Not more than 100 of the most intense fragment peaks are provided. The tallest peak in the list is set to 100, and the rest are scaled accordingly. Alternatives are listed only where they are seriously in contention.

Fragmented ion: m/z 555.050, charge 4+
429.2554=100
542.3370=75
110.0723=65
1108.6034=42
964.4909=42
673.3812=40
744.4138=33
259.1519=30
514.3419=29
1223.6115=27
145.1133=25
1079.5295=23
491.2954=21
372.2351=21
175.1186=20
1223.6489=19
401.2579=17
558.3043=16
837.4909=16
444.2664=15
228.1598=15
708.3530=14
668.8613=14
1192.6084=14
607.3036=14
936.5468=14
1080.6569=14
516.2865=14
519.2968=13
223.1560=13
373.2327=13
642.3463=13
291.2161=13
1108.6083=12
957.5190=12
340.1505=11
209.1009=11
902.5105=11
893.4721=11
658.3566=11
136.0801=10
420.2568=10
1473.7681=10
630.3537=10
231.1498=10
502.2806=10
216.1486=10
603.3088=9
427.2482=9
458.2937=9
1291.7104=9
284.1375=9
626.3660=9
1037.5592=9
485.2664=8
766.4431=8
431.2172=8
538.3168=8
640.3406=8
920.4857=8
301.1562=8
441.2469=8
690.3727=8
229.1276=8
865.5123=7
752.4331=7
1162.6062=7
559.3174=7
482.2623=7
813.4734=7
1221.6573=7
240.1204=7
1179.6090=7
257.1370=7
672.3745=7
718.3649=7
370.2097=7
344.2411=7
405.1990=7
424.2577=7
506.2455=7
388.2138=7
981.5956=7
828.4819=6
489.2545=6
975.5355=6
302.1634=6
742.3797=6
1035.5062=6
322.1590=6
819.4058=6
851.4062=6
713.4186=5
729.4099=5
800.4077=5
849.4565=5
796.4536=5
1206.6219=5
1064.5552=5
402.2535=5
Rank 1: [+144.1021]-NIGIMAHIDAGK[+144.1021]TTTTER [very strong]
Mods: an iTRAQ 4-plex tag on the N-terminus and an iTRAQ 4-plex tag on K12
Formula: C88[13C]6H161N27[15N]2O30S
Calculated mass: 2216.1827 Da
Share of listed intensity explained: 44%
Cleavages seen: 14 of 17
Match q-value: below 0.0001
Measured neutral mass: 2216.171 Da
Residues whose order the peaks leave open: G11-K12
Fragment annotation: 175.1186 (y1), 607.3036 (y5), 708.3530 (y6), 1037.5592 (y8), 519.2968 (y8++), 1108.6083 (y9), 370.2097 (y9+++), 1223.6489 (y10), 668.8613 (y11++), 1473.7681 (y12), 259.1519 (b1), 372.2351 (b2), 429.2554 (b3), 542.3370 (b4), 673.3812 (b5), 744.4138 (b6), 441.2469 (b7++), 957.5190 (b16++), 482.2623 (y7-NH3++), 1206.6219 (y10-NH3), 603.3088 (y10-H2O++), 1162.6062 (b10-H2O), 344.2411 (a2), 401.2579 (a3), 209.1009 (int. AH), 405.1990 (int. TTTT), 516.2865 (int. DAGK[+144.1021]), 110.0723 (H immonium)

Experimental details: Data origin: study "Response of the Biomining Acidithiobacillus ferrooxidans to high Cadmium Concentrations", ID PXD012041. Source species: Acidithiobacillus ferrooxidans ATCC 53993. Sample conditions: strain: ATCC 53993; material: cells; itraq mix: control (114), adapted to 100 mM CdSO4 (115), 60 min shock in 75 mM CdSO4 (116). enzyme=trypsin. Spectrometer: TripleTOF 5600.